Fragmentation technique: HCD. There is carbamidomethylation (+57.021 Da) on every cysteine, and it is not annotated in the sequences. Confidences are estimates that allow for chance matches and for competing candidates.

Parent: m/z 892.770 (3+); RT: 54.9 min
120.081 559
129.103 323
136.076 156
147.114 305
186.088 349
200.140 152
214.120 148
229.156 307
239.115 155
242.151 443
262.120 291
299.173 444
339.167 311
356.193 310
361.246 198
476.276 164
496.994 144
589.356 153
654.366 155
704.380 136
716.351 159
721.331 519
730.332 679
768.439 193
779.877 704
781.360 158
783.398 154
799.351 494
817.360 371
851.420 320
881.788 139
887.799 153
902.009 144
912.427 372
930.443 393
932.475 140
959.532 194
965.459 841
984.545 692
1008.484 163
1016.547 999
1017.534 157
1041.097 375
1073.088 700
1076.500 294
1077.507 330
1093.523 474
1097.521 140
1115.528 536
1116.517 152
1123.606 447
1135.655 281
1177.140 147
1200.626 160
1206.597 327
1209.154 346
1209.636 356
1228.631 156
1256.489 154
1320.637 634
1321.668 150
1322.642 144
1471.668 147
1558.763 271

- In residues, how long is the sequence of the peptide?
  Residues: 23.

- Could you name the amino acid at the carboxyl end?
  Lysine, i.e. K.

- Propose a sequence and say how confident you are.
  EEDKDSILGQIQNLQNM[+15.9949]DLDTIK
Estimated confidence: 90%
Close rivals: none

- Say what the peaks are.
  147.114 y1
361.246 y3
476.276 y4
589.356 y5
704.380 y6
851.420 y7
965.459 y8
1093.523 y9
1206.597 y10
1320.637 y11
1209.636 y21^2
817.360 b7
930.443 b8
1115.528 b10
129.103 y1-18
1076.500 y9-17
716.351 y12-17^2
1200.626 y21-18^2
799.351 b7-18
912.427 b8-18
1097.521 b10-18
783.398 b14-18^2
299.173 LGQ internal
356.193 IQN internal
1077.507 y9-17+i

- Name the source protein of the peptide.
  Complexin-4 (CPLX4, Q7Z7G2), residues 117 to 139.

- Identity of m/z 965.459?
  The ion y8 gives the peak at m/z 965.459; it corresponds to the last 8 residues (NMDLDTIK), charge 1+.

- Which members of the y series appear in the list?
  y1, y3, y4, y5, y6, y7, y8, y9, y10, y11 and y21.

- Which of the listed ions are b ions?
  b7, b8 and b10.